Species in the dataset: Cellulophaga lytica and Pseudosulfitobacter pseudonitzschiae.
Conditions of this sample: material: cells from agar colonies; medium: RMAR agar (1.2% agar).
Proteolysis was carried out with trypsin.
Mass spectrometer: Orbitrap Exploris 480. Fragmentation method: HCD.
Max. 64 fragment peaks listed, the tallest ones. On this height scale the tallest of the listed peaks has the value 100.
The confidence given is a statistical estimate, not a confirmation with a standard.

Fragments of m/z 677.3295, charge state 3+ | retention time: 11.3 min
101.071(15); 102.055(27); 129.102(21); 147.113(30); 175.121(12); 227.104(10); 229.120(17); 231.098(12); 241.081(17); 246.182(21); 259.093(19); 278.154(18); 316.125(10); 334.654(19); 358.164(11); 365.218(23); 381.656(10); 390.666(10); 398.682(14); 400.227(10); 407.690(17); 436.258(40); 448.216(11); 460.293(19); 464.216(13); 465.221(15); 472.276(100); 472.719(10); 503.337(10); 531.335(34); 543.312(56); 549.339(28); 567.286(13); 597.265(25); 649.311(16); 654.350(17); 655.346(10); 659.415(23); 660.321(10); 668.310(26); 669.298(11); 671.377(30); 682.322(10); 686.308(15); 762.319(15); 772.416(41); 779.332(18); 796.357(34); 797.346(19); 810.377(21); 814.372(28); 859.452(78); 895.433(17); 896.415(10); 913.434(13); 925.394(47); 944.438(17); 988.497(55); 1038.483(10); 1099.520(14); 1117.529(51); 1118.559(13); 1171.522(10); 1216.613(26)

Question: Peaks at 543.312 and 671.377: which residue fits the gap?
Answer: Gap of 128.065 observed, consistent with residue mass 128.059 for glutamine (Q).

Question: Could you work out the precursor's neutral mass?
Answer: The expression (m/z − 1.00728) × 3 evaluates to 2028.967 Da.

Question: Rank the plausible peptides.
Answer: EEKNNAQVEESTQAPEVK, probability 99%

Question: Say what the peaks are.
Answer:
101.071	Imm-Q
102.055	a1
129.102	y1-H2O
147.113	y1
227.104	int. PE
229.120	int. VE
231.098	a2
241.081	b2-H2O
246.182	y2
259.093	b2
334.654	b6-H2O 2+
358.164	int. VEE
398.682	b7-H2O 2+
407.690	b7 2+
448.216	b8-H2O 2+
472.276	y4
543.312	y5
597.265	b5-H2O
654.350	y6-NH3
668.310	b6-H2O
671.377	y6
686.308	b6
772.416	y7
796.357	b7-H2O
797.346	b7-NH3
814.372	b7
859.452	y8
895.433	b8-H2O
896.415	b8-NH3
913.434	b8
988.497	y9
1099.520	y10-H2O
1117.529	y10
1171.522	b10
1216.613	y11

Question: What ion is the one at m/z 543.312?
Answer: mz=543.312; ion=y5; description=the last 5 residues (APEVK), charge 1+